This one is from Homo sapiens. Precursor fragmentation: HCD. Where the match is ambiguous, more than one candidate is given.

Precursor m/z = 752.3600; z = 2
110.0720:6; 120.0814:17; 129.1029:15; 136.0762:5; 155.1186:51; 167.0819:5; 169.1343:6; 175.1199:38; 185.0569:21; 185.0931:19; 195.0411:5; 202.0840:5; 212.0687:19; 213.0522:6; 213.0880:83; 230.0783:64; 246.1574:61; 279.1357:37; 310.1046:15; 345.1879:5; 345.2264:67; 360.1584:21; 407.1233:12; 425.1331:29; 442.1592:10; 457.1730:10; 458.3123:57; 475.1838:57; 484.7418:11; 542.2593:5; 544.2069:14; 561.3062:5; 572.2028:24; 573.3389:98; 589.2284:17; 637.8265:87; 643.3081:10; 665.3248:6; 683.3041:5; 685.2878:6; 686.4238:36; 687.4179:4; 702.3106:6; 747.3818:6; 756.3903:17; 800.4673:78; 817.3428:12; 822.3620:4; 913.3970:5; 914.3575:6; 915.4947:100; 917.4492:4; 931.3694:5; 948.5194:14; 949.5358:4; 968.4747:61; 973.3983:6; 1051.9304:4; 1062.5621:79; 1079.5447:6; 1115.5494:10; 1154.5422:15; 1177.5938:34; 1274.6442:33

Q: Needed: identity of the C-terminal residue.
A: R, that is, arginine.

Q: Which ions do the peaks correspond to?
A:
mz,ion
175.1199,y(1) +R
246.1574,y(2) +A
345.2264,y(3) +V
458.3123,y(4) +I
573.3389,y(5) +D
686.4238,y(6) +L
800.4673,y(7) +N
915.4947,y(8) +D
1062.5621,y(9) +F
1177.5938,y(10) +D
1274.6442,y(11) +P
637.8265,y(11) 2+
230.0783,b(2) +DN
442.1592,b(4) +PD
589.2284,b(5) +F
212.0687,b(2)-H2O
213.0522,b(2)-NH3
310.1046,b(3)-NH3
425.1331,b(4)-NH3
572.2028,b(5)-NH3
914.3575,b(8)-NH3
202.0840,a(2)
185.0931,internal PD-CO
213.0880,internal PD
360.1584,internal PDF
475.1838,internal PDFD
702.3106,internal PDFDNL
120.0814,immonium F

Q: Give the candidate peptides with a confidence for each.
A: DNPDFDNLDIVAR
Probability correct: 0.99

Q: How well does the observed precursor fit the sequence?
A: A theoretical m/z of 752.3573 puts the error at +3.5 ppm.